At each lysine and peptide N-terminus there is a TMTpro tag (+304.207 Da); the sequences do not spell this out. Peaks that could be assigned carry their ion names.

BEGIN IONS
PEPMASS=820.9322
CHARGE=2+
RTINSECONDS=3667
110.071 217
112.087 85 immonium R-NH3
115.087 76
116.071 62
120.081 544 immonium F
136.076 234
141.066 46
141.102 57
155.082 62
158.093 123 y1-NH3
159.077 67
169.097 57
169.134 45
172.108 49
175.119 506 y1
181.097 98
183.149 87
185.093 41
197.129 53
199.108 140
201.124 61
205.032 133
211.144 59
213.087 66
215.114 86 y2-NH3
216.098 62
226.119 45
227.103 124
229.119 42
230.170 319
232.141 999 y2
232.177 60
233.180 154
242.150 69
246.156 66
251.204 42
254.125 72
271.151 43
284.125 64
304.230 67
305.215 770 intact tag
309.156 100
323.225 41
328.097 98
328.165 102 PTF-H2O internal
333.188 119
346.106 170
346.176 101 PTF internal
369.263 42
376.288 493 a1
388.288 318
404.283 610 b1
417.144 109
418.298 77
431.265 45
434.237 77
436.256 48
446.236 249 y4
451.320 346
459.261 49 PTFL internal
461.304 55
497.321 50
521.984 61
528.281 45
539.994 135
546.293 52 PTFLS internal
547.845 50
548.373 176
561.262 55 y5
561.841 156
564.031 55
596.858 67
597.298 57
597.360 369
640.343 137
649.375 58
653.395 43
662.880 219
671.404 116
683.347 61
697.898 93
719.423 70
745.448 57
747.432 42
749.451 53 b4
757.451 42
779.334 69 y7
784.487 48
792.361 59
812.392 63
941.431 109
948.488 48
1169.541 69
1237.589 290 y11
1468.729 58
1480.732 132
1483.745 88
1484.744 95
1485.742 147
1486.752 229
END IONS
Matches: {"VPTFLSMDVDGR": 0.99}
Formula: C66[13C]7H118N16[15N]2O22S; Theoretical neutral mass: 1639.8564 Da; Mass error: -4.0 ppm; Matched intensity: 40%; Protein's organism: Homo sapiens; Order taken from the database: P2-F4, S6-M7, V9-D10

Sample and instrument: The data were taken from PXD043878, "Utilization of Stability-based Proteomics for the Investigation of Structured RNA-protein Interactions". The analysed material came from Homo sapiens. LNCaP nuclear lysates treated with RNA ligands; SPROX, TPP or triple helix pulldown; iFASP digestion, TMT 16-plex labelling, offline C18 cleanup; LC-MS/MS on Orbitrap Exploris 480. Conditions of this sample: strain: LNCaP; material: nuclear lysate. The proteins underwent trypsin digestion. Fragmentation: HCD; instrument: Orbitrap Exploris 480.